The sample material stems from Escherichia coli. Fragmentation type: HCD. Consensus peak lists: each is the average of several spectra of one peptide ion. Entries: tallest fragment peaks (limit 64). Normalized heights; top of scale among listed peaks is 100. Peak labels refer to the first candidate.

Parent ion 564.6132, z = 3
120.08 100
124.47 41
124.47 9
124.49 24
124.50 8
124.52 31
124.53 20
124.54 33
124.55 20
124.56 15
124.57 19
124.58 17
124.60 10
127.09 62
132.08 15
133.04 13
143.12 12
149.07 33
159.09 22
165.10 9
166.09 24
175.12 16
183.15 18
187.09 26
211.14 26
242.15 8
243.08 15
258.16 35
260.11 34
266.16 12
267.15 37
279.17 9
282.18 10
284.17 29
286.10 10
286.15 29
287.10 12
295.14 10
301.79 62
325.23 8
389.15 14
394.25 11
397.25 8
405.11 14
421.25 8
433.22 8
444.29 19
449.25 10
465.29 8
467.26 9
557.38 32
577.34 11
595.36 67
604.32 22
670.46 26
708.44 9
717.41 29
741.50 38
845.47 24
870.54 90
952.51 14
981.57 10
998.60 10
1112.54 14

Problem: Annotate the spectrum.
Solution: immonium F 120.08 | immonium C(cam) 133.04 | immonium W 159.09 | a2 258.16 | y2-H2O 266.16 | y2 284.17 | b2 286.15 | y3 397.25 | internal C[Carbamidomethyl]DE 405.11 | b3 433.22 | internal PTLH 449.25 | y5-H2O 577.34 | y5 595.36 | y6 708.44 | y8 952.51 | y9 1112.54

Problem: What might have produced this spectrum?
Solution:
1. VWFFC[Carbamidomethyl]DELPTLHK (confidence 0.99)

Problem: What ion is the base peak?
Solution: That peak, m/z 120.08, is immonium F: the immonium ion of phenylalanine.

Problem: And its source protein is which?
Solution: Coupling protein TraD (traD, P09130), residues 420 to 432.

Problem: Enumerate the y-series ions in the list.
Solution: y2, y3, y5, y6, y8 and y9.